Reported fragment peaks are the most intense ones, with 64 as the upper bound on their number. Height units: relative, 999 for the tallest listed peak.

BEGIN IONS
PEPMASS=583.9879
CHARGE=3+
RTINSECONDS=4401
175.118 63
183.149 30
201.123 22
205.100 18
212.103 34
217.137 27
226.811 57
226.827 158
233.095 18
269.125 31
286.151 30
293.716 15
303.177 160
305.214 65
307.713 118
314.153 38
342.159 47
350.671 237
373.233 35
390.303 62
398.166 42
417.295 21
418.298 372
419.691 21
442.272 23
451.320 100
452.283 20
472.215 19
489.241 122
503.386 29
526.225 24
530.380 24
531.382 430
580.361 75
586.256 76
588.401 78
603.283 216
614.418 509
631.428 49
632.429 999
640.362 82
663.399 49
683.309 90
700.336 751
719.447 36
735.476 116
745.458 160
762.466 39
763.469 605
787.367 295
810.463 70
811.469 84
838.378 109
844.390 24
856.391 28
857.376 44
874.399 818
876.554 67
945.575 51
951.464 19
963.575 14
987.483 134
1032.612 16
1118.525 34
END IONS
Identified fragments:
* 175.12 = y1 +R
* 303.18 = y2 +Q
* 489.24 = y4 +GE
* 603.28 = y5 +N
* 700.34 = y6 +P
* 350.67 = y6(2+)
* 787.37 = y7 +S
* 874.40 = y8 +S
* 987.48 = y9 +I
* 1118.53 = y10 +M
* 418.30 = b1 +(tmtpro)-L
* 531.38 = b2 +I
* 632.43 = b3 +T
* 763.47 = b4 +M
* 876.55 = b5 +I
* 963.58 = b6 +S
* 286.15 = y2-NH3
* 472.22 = y4-NH3
* 586.26 = y5-NH3
* 683.31 = y6-NH3
* 342.16 = y6-NH3(2+)
* 856.39 = y8-H2O
* 857.38 = y8-NH3
* 614.42 = b3-H2O
* 745.46 = b4-H2O
* 945.58 = b6-H2O
* 1032.61 = b7-H2O
* 390.30 = a1
* 503.39 = a2
* 735.48 = a4
* 201.12 = int. IS
* 205.10 = int. TM-CO
* 212.10 = int. PN
* 233.10 = int. TM
* 269.13 = int. PNG
* 398.17 = int. PNGE
* 526.23 = int. PNGEQ
* 305.21 = whole tag
Ranking:
#1 (tmtpro)-LITMISSPNGEQR [fair]
#2 (tmtpro)-LITMLSSPNGEQR [speculative]
The I/L forms fit the peaks equally well.
Neutral mass: 1748.942 Da

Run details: The proteins were cleaved with trypsin. Mass spectrometer: Orbitrap Fusion Lumos.